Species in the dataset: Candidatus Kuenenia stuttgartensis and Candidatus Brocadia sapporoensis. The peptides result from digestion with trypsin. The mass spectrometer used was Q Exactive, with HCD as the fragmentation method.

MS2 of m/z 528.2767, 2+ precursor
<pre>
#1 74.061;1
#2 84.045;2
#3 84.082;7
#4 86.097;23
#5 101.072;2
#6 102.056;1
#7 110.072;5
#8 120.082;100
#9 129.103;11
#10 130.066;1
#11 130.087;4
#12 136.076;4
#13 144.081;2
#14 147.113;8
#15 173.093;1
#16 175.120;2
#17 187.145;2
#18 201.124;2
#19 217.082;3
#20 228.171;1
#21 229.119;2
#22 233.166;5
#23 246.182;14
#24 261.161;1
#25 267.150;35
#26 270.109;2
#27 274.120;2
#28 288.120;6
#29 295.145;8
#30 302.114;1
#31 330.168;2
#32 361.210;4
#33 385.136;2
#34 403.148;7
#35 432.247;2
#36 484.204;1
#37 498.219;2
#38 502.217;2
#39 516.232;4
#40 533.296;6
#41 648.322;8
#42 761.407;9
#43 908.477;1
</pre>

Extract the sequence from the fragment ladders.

The precursor ion (m/z 528.2767, charge 2+) has a neutral mass of 1054.539 Da.

y series, read from the C-terminus, beginning at water plus a proton (19.018):
y1 147.113: +128.095 = K
y2 246.182: +99.069 = V
y3 361.210: +115.028 = D
y4 432.247: +71.037 = A
y5 533.296: +101.049 = T
y6 648.322: +115.026 = D
y7 761.407: +113.085 = L/I
y8 908.477: +147.070 = F
Interval from the last y ion to the full peptide (MH+): 147.07 = F

The matched peptide is FFIDTADVK, calculated mass 1054.534 Da. Caveat: nothing in these steps tells L from I.

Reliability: 99%
Annotation:
* 74.061 = imm. T
* 84.082 = imm. K-NH3
* 86.097 = imm. L/I
* 120.082 = imm. F
* 129.103 = y1-H2O
* 130.087 = y1-NH3
* 147.113 = y1
* 173.093 = internal TA
* 201.124 = internal ID-CO
* 217.082 = internal DT
* 228.171 = y2-H2O
* 229.119 = internal ID
* 233.166 = internal FI-CO
* 246.182 = y2
* 261.161 = internal FI
* 267.150 = y5(2+)
* 270.109 = internal DTA-H2O
* 288.120 = internal DTA
* 295.145 = b2
* 330.168 = internal IDT
* 361.210 = y3
* 403.148 = internal DTAD
* 432.247 = y4
* 533.296 = y5
* 648.322 = y6
* 761.407 = y7
* 908.477 = y8